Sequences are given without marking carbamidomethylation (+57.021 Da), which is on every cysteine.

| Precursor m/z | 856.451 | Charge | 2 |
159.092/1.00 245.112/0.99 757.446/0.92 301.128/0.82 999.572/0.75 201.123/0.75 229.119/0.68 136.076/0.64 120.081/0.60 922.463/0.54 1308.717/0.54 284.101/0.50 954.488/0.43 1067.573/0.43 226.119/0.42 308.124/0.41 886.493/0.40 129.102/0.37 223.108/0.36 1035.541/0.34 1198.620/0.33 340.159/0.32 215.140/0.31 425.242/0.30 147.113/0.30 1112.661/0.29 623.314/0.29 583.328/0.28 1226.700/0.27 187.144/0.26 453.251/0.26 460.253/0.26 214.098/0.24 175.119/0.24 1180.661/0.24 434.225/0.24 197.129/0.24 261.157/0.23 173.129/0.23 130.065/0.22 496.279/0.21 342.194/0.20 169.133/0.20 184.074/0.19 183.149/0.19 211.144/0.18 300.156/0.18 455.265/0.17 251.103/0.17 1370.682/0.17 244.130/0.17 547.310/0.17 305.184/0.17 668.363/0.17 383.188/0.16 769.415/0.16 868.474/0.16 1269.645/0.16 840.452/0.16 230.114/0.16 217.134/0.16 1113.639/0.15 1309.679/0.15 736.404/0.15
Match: DLLTAYLGEIYAQNK - 50%; or DLITAYLGEIYAQNK - 50%
Peak identities (top candidate):
159.092/1.00[unknown] 245.112/0.99[unknown] 757.446/0.92[unknown] 301.128/0.82[unknown] 999.572/0.75[unknown] 201.123/0.75[a2] 229.119/0.68[b2] 136.076/0.64[immonium Y] 120.081/0.60[unknown] 922.463/0.54[y8] 1308.717/0.54[unknown] 284.101/0.50[unknown] 954.488/0.43[unknown] 1067.573/0.43[unknown] 226.119/0.42[unknown] 308.124/0.41[unknown] 886.493/0.40[unknown] 129.102/0.37[y1-H2O] 223.108/0.36[unknown] 1035.541/0.34[y9] 1198.620/0.33[y10] 340.159/0.32[unknown] 215.140/0.31[unknown] 425.242/0.30[b4-H2O] 147.113/0.30[y1] 1112.661/0.29[unknown] 623.314/0.29[y5] 583.328/0.28[unknown] 1226.700/0.27[unknown] 187.144/0.26[unknown] 453.251/0.26[unknown] 460.253/0.26[y4] 214.098/0.24[unknown] 175.119/0.24[unknown] 1180.661/0.24[unknown] 434.225/0.24[unknown] 197.129/0.24[unknown] 261.157/0.23[y2] 173.129/0.23[unknown] 130.065/0.22[unknown] 496.279/0.21[b5-H2O] 342.194/0.20[unknown] 169.133/0.20[unknown] 184.074/0.19[unknown] 183.149/0.19[unknown] 211.144/0.18[unknown] 300.156/0.18[int(LGE)] 455.265/0.17[unknown] 251.103/0.17[unknown] 1370.682/0.17[y12] 244.130/0.17[y2-NH3] 547.310/0.17[unknown] 305.184/0.17[unknown] 668.363/0.17[unknown] 383.188/0.16[unknown] 769.415/0.16[unknown] 868.474/0.16[unknown] 1269.645/0.16[y11] 840.452/0.16[unknown] 230.114/0.16[unknown] 217.134/0.16[unknown] 1113.639/0.15[unknown] 1309.679/0.15[unknown] 736.404/0.15[y6]

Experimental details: The sample derives from Sporothrix sp. Proteins were digested with trypsin. Instrument and fragmentation method: Orbitrap Exploris 480, HCD.